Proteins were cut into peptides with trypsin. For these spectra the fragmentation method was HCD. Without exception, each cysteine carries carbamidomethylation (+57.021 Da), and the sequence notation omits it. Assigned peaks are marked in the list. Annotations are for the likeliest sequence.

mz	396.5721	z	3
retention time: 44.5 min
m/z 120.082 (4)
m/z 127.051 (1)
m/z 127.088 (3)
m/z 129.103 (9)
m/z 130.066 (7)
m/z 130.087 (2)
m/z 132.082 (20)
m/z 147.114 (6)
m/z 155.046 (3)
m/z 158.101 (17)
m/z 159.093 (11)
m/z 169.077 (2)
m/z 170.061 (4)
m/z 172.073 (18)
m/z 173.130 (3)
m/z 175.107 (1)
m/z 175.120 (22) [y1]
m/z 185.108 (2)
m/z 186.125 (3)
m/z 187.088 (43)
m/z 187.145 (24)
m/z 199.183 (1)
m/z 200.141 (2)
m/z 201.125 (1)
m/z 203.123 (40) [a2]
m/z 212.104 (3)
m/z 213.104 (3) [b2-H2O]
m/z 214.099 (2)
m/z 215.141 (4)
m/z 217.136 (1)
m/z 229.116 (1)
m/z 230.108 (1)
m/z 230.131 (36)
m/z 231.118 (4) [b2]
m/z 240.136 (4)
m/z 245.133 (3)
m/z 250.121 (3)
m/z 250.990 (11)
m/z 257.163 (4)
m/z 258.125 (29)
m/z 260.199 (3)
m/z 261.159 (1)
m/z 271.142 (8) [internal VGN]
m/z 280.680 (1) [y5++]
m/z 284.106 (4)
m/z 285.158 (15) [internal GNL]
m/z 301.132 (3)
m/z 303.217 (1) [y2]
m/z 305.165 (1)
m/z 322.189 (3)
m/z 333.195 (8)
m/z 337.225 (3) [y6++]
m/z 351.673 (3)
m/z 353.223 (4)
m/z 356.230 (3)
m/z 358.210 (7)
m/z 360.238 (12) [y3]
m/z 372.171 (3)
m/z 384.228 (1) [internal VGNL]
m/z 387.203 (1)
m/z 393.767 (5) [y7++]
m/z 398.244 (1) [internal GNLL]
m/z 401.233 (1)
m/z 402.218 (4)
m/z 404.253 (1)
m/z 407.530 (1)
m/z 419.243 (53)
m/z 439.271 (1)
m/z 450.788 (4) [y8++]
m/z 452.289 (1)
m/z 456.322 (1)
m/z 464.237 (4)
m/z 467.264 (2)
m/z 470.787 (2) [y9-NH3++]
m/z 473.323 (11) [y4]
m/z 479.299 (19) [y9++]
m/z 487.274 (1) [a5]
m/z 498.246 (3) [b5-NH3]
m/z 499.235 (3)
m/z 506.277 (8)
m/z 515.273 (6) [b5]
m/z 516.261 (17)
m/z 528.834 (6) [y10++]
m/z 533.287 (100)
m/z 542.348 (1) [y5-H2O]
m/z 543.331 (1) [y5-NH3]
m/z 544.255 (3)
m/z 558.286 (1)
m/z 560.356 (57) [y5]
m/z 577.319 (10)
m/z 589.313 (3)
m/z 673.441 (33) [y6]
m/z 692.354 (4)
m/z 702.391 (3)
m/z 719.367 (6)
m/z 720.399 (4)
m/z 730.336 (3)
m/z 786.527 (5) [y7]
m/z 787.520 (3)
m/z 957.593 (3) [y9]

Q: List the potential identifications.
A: MVGNLLSLGKR (prob. 99%)

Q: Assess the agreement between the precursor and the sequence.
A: Expected m/z 396.5691; deviation +7.4 ppm.